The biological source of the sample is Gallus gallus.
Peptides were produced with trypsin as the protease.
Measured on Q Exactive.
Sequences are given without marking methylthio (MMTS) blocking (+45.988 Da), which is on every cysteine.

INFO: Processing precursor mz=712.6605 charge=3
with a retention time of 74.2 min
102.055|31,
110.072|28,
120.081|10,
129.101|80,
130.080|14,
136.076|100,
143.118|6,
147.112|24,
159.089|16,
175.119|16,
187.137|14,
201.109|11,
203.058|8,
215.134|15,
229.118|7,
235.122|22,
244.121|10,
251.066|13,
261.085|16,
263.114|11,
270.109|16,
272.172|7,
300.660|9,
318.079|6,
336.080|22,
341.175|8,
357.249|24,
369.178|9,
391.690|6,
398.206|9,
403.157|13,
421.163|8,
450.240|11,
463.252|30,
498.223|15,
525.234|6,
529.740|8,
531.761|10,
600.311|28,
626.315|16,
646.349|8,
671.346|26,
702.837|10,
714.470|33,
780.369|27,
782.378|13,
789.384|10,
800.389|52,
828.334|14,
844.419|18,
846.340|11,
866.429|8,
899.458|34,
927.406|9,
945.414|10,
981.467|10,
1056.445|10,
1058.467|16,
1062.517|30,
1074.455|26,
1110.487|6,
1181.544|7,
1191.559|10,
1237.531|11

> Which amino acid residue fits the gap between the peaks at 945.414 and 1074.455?
Observed 129.041, residue mass 129.043, matched to glutamate (E).

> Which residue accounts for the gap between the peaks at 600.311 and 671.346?
The gap is 71.035, which matches alanine (A), residue mass 71.037.

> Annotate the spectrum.
m/z 136.076: Y immonium
m/z 129.101: y1-H2O
m/z 800.389: y8
m/z 899.458: y9
m/z 102.055: a1
m/z 463.252: y5
m/z 1062.517: y10
m/z 110.072: H immonium
m/z 600.311: y6
m/z 780.369: y15++
m/z 671.346: y7
m/z 1074.455: b10
m/z 147.112: y1
m/z 844.419: y16++
m/z 270.109: PGD internal
m/z 828.334: b8-H2O
m/z 782.378: y8-H2O
m/z 450.240: y9++
m/z 846.340: b8
m/z 1237.531: b11
m/z 1191.559: y11
m/z 1056.445: b10-H2O
m/z 945.414: b9
m/z 531.761: y10++
m/z 369.178: PGDV internal
m/z 927.406: b9-H2O
m/z 300.660: y6++
m/z 398.206: KPGD internal
m/z 229.118: VE internal
m/z 391.690: y8-H2O++

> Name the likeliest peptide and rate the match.
ECGIKPGDVEYVEAHGTGTK
Match confidence: very strong

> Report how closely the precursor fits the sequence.
The m/z should be 712.6627 in theory, so the error is -3.1 ppm.